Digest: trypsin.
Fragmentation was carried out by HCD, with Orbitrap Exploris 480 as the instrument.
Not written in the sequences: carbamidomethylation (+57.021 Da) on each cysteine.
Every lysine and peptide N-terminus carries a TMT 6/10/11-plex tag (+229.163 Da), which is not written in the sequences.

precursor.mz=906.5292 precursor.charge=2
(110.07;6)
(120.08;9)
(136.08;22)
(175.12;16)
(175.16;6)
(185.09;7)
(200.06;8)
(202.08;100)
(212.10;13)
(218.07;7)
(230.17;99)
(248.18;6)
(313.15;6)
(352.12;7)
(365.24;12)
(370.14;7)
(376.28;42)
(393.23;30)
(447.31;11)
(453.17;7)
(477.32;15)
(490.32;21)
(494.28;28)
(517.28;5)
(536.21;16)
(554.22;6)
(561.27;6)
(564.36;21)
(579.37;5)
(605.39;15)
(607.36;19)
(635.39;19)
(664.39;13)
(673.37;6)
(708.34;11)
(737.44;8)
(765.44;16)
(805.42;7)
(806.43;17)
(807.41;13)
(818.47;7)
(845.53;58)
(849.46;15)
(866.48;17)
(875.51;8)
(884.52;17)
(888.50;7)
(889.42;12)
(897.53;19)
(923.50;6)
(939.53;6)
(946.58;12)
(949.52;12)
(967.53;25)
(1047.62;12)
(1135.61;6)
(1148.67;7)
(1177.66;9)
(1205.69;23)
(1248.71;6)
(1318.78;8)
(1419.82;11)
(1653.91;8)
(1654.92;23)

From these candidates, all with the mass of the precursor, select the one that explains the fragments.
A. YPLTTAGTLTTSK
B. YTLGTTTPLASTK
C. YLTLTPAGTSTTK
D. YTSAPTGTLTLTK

Option: B; peptide: YTLGTTTPLASTK. b and y ions matched in the spectrum: 5 for A, 20 for B, 6 for C and 6 for D.

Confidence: firm, 99%
Ions assigned:
Y immonium 136.08
intact tag 230.17
a1 365.24
y1 376.28
b1 393.23
y2 477.32
b2 494.28
y3 564.36
a3 579.37
b3 607.36
y4 635.39
b4 664.39
a5 737.44
b5 765.44
y6 845.53
b6 866.48
precursor-H2O++ 897.53
a7 939.53
y7 946.58
b7-H2O 949.52
b7 967.53
y8 1047.62
y9 1148.67
b9 1177.66
y10 1205.69
b10 1248.71
y11 1318.78
y12 1419.82